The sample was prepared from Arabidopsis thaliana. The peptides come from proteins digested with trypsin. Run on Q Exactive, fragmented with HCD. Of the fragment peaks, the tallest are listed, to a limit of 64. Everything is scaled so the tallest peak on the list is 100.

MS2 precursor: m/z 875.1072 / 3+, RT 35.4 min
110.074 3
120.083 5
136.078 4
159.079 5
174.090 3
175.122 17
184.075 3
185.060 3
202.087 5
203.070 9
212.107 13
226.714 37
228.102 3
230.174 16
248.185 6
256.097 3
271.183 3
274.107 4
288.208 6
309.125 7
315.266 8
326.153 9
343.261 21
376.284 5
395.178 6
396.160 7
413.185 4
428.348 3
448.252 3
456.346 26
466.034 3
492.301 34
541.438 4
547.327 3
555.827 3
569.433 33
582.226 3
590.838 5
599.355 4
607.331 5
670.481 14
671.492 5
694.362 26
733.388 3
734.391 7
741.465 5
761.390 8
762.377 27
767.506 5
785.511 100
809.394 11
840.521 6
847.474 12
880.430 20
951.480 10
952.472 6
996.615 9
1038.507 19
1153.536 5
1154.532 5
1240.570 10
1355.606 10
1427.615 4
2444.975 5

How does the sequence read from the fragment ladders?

Taking the precursor at m/z 875.1072 with its charge of 3+, we get a neutral mass of 2622.300 Da.

For the y series, read from the C-terminus and start from water plus a proton (19.018):
y1 175.122: +156.104 = R
y2 288.208: +113.086 = L/I
y4 492.301: +204.093 = a gap consistent with F + G
y5 607.331: +115.030 = D
y6 694.362: +87.031 = S
y7 809.394: +115.032 = D
y8 880.430: +71.036 = A
y9 951.480: +71.050 = A
y10 1038.507: +87.027 = S
y11 1153.536: +115.029 = D
y12 1240.570: +87.034 = S
y13 1355.606: +115.036 = D
Gap between the last y ion and the whole peptide (MH+): 1267.70 = a gap, left open

b ions read from the N-terminal end; the starting point is a proton (1.007):
b1 343.261: +342.254 = L/I with the terminal +229.16
b2 456.346: +113.085 = L/I
b3 569.433: +113.087 = L/I
b4 670.481: +101.048 = T
b5 785.511: +115.030 = D
b7 996.615: +211.104 = a gap consistent with N + P

Joining the ladders at b 996.615 and y 1355.606: 272.09 = a gap, left open

Reading, N- to C-terminus: (tmt)-LLLTD[211.104][272.09]DSDSAADSD[204.093]LR (unresolved stretches are given as masses). Mass does not tell L from I, so L stands for either.

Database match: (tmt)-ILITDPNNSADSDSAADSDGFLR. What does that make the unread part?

- PN: calculated 211.096, observed 211.104
- NSA: calculated 272.112, observed 272.09
- GF: calculated 204.090, observed 204.093
Total: 2622.261 Da calculated, 2622.300 Da from the precursor.

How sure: confident, 99%
Peak annotations: imm. F 120.083 | int. SA 159.079 | int. NS-CO 174.090 | y1 175.122 | int. NS-H2O 184.075 | int. DS-H2O 185.060 | int. NS 202.087 | int. DS 203.070 | int. PN 212.107 | whole tag 230.174 | int. SAD-H2O 256.097 | y2-NH3 271.183 | int. SAD 274.107 | y2 288.208 | a1 315.266 | int. PNN 326.153 | b1 343.261 | int. PNNS 413.185 | a2 428.348 | b2 456.346 | y4 492.301 | a3 541.438 | b3 569.433 | y5 607.331 | b4 670.481 | b4+i 671.492 | y6 694.362 | b5-H2O 767.506 | b5 785.511 | y7 809.394 | y8 880.430 | y9 951.480 | y9+i 952.472 | b7 996.615 | y10 1038.507 | y11 1153.536 | y11+i 1154.532 | y12 1240.570 | y13 1355.606